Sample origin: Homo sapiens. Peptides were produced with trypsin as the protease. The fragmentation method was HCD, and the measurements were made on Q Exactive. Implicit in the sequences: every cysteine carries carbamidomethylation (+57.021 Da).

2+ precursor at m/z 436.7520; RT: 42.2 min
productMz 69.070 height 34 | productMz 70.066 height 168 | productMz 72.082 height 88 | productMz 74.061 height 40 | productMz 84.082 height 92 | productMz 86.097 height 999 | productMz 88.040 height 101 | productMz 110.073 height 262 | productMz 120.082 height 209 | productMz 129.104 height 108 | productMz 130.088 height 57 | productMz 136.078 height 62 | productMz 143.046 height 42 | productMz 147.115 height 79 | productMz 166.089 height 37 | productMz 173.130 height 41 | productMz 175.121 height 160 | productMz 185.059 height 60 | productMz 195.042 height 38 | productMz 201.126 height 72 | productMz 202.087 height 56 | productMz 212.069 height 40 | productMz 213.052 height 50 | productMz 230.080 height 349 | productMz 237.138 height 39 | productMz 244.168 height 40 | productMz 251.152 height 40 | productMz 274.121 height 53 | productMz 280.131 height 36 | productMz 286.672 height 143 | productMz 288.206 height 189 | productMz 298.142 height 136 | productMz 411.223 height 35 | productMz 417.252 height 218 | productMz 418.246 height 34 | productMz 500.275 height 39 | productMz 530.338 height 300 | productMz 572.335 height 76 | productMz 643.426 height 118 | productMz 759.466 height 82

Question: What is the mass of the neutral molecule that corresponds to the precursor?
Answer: Result 871.489 Da; calc: (m/z − 1.00728) × 2.

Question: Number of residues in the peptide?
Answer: The peptide has 8 residues.

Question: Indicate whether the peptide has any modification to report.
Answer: No, nothing to report.

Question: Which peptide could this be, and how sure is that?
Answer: GDGLIELR
Estimated confidence: 0.99

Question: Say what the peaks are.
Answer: {"y1": 175.121, "y2": 288.206, "y3": 417.252, "y4": 530.338, "y5": 643.426, "b3": 230.080, "b3-H2O": 212.069, "a3": 202.087, "imm(L/I)": 86.097, "imm(D)": 88.040}

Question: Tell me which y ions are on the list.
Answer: y1, y2, y3, y4 and y5.

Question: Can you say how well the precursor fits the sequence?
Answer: Calc. m/z 436.7454, error +15.0 ppm.